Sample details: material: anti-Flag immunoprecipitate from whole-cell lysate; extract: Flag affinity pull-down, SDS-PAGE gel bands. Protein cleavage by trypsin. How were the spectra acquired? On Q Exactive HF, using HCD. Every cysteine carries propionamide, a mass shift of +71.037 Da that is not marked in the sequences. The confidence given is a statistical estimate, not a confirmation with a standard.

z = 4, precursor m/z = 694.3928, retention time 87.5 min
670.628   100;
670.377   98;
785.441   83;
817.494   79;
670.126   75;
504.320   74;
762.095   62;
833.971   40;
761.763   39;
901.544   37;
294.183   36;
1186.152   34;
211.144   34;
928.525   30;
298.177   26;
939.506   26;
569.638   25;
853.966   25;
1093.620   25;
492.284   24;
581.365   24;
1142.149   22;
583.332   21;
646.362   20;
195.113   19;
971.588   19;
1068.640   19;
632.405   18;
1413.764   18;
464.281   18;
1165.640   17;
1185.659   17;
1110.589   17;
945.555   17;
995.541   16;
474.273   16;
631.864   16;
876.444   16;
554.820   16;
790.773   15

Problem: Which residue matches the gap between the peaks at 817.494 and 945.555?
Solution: The residue mass of glutamine (Q) is 128.059, which matches the gap of 128.061.

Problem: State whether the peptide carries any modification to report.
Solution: Negative.

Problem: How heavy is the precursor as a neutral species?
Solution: 2773.542 Da, the result of (m/z minus 1.00728) times 4.

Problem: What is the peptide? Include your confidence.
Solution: PPPLSPPVLGLHGVTFGYQGQKPLFK, probability 0.99

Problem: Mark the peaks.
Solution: b2 at 195.113 | int PL at 211.144 | y2 at 294.183 | int PLS at 298.177 | b5-H2O at 474.273 | b5 at 492.284 | y4 at 504.320 | y9++ at 554.820 | y15+++ at 569.638 | y10++ at 583.332 | b13++ at 631.864 | y5 at 632.405 | y25++++ at 670.126 | y25++++ M+1 at 670.377 | y25++++ M+2 at 670.628 | y21+++ at 761.763 | y21+++ M+1 at 762.095 | b8 at 785.441 | y22+++ at 790.773 | y7 at 817.494 | b17++ at 833.971 | y15++ at 853.966 | y8-NH3 at 928.525 | y8 at 945.555 | y18++ at 995.541 | b11 at 1068.640 | y20++ at 1093.620 | y21++ at 1142.149 | y10 at 1165.640 | y22++ at 1185.659 | y22++ M+1 at 1186.152 | y12 at 1413.764